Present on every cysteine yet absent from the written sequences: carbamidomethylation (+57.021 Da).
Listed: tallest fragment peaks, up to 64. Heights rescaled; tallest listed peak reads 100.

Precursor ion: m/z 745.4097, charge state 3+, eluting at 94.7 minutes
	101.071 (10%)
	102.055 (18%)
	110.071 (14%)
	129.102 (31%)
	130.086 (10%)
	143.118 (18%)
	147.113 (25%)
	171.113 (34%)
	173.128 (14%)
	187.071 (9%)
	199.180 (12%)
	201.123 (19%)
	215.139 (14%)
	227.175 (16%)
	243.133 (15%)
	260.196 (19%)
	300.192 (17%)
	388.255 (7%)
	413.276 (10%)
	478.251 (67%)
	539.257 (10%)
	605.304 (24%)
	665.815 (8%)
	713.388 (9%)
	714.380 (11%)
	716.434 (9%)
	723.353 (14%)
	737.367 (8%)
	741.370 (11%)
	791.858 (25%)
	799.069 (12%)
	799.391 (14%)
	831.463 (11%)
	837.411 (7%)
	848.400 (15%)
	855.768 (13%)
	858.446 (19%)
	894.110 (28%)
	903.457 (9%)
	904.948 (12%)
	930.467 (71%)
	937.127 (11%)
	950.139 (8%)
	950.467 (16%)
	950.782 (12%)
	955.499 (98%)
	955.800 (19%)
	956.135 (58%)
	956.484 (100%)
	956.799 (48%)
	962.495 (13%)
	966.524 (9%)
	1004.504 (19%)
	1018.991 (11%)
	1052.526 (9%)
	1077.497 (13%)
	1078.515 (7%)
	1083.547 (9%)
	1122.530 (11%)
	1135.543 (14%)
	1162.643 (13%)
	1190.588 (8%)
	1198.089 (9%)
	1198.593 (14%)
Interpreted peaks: 858.446 y8, 955.499 y9, 478.251 y9^2+, 227.175 b2, 966.524 b9, 1162.643 b11-18, 199.180 a2, 101.071 imm Q
Best hit: ILVNPIDNSITVPGGDNVQLR (prob. 0.60); none of these (prob. 0.40)
Likely also present: LGENGITEKDILIHDAHCMDNTLQLK, charge 4, m/z 745.37; its peaks: 147.113 y1, 171.113 b2, 260.196 y2, 388.255 y3, 716.434 y6, 962.495 y8, 1122.530 y9

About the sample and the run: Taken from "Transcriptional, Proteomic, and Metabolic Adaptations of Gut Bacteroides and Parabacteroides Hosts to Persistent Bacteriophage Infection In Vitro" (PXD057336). Digestion: trypsin. The fragmentation method was HCD, and the measurements were made on Orbitrap Exploris 480.